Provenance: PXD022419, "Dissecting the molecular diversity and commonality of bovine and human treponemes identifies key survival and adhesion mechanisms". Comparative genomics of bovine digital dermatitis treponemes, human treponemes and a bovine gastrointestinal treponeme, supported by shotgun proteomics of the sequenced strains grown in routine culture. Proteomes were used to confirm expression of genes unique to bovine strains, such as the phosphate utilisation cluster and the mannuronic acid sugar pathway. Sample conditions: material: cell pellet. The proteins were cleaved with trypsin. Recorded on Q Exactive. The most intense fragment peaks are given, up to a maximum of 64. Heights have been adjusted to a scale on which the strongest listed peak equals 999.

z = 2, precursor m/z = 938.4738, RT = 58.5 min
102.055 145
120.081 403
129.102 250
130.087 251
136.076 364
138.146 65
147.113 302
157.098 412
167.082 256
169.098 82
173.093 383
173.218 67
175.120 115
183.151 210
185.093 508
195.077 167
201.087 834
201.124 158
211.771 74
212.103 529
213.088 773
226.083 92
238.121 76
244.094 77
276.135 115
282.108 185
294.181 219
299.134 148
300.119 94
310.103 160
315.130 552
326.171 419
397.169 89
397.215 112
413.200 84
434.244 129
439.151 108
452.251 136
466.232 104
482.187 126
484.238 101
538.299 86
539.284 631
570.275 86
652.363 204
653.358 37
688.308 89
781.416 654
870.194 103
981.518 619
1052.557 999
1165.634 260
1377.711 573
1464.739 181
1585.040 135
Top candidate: AENPSPDIASIEISGTFK
Confidence in the match: 0.99
Calculated monoisotopic mass: 1874.9262 Da
Precursor mass error: +3.7 ppm
Protein match: Uncharacterized protein (HMPREF9195_00219, A0AA87NRF9)
Order not shown by the fragments: A1-E2, P6-D7, S10-I11, G15-T16
Ion assignments: 147.113 = y1, 294.181 = y2, 452.251 = y4, 539.284 = y5, 652.363 = y6, 781.416 = y7, 981.518 = y9, 1052.557 = y10, 1165.634 = y11, 1377.711 = y13, 1464.739 = y14, 201.087 = b2, 315.130 = b3, 129.102 = y1-H2O, 130.087 = y1-NH3, 434.244 = y4-H2O, 482.187 = b5-NH3, 173.093 = a2, 157.098 = internal-PS-CO, 167.082 = internal-PS-H2O, 185.093 = internal-PS, 201.124 = internal-SI, 212.103 = internal-NP, 213.088 = internal-PD, 226.083 = internal-EN-H2O, 244.094 = internal-EN, 282.108 = internal-SPD-H2O, 299.134 = internal-NPS, 300.119 = internal-SPD, 326.171 = internal-PDI, 397.169 = internal-PSPD, 413.200 = internal-SPDI, 484.238 = internal-PDIAS, 102.055 = imm(E), 120.081 = imm(F)